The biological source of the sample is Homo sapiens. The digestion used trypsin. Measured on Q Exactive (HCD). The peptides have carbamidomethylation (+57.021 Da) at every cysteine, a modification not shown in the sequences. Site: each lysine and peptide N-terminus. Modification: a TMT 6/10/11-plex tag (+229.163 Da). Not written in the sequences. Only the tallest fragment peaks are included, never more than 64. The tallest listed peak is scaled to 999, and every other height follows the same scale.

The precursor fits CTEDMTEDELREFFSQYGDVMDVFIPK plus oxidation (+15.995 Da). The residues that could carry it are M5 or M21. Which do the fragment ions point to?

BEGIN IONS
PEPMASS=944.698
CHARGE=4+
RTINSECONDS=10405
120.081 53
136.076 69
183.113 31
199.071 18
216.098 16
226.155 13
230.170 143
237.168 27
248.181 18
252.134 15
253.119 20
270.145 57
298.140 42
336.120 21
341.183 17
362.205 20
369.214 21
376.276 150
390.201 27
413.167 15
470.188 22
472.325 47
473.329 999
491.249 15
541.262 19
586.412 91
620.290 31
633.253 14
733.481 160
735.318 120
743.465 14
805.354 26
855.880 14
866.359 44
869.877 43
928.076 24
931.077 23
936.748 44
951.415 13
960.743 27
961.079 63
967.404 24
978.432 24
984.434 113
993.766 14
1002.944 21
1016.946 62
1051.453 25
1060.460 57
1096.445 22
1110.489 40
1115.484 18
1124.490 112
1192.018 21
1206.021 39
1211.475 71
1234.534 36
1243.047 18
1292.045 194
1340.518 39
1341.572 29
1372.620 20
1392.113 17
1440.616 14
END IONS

The modification must be on M21, not on M5, to fit b16++ at 1124.490, b8+ at 1211.475 and b19++ at 1292.045. The peptide is CTEDMTEDELREFFSQYGDVM[Oxidation]DVFIPK, with the modification on M21.

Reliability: confident, 99%
Assignments: immonium F 120.081 | immonium Y 136.076 | int(SQ) 216.098 | intact tag 230.170 | y2++ 237.168 | int(YGD) 336.120 | a1+ 362.205 | y1+ 376.276 | b1+ 390.201 | y2+ 473.329 | b2+ 491.249 | y3+ 586.412 | b3+ 620.290 | y4+ 733.481 | b4+ 735.318 | b11++ 805.354 | b5+ 866.359 | b12++ 869.877 | b6+ 967.404 | b14++ 1016.946 | b15-H2O++ 1051.453 | b15++ 1060.460 | b7+ 1096.445 | b16-H2O++ 1115.484 | b16++ 1124.490 | b17++ 1206.021 | b8+ 1211.475 | b18++ 1234.534 | b19++ 1292.045 | b9+ 1340.518 | b20++ 1341.572